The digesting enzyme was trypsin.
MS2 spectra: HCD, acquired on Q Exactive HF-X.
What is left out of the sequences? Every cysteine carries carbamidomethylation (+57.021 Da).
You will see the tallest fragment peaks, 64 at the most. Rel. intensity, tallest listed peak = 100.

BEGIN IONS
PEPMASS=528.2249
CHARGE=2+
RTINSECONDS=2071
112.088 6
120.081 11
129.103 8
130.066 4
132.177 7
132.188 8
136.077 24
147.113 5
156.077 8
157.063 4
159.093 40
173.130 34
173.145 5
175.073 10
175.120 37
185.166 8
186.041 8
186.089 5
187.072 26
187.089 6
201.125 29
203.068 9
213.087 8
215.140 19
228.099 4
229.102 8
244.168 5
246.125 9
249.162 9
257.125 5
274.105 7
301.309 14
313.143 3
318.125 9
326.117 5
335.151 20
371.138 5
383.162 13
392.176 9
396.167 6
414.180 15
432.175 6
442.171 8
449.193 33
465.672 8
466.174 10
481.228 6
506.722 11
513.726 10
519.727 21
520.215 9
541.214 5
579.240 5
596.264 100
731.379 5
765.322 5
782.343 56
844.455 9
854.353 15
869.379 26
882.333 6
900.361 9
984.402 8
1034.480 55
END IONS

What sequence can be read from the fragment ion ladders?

Precursor m/z = 528.2249, charge = 2+, neutral mass = 1054.435 Da.

y series, C-terminal residue first, counted from water plus a proton (19.018):
y1 175.120: +156.102 = R
y2 335.151: +160.031 = C(+57.02)
y3 449.193: +114.042 = N
y4 596.264: +147.071 = F
y5 782.343: +186.079 = W
y6 869.379: +87.036 = S
y7 984.402: +115.023 = tentatively D
From the end of the y ladder to the whole peptide (MH+): 71.04 = A

We read the b series from the N-terminus, starting from a proton (1.007):
b? 187.072: +186.065 = a gap, perhaps W, or A + D, or E + G
b? 274.105: +87.033 = S

Reading, N- to C-terminus: A[gap 115.023]SWFNCR (unresolved stretches are given as masses).

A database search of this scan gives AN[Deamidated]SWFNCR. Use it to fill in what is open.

N[Deamidated] weighs 115.027, for the gap of 115.023.
Its calculated mass is 1054.429 Da, and the precursor gives 1054.435.

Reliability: 99%
Peak labels:
imm. R-NH3: 112.088
imm. F: 120.081
imm. W: 159.093
internal-N[Deamidated]S-CO: 175.073
y1: 175.120
b2: 187.072
internal-N[Deamidated]S: 203.068
b3: 274.105
y2-NH3: 318.125
y2: 335.151
y5-NH3^2+: 383.162
b4-H2O: 442.171
y3: 449.193
y4-NH3: 579.240
y4: 596.264
y5-NH3: 765.322
y5: 782.343
y6: 869.379
y7: 984.402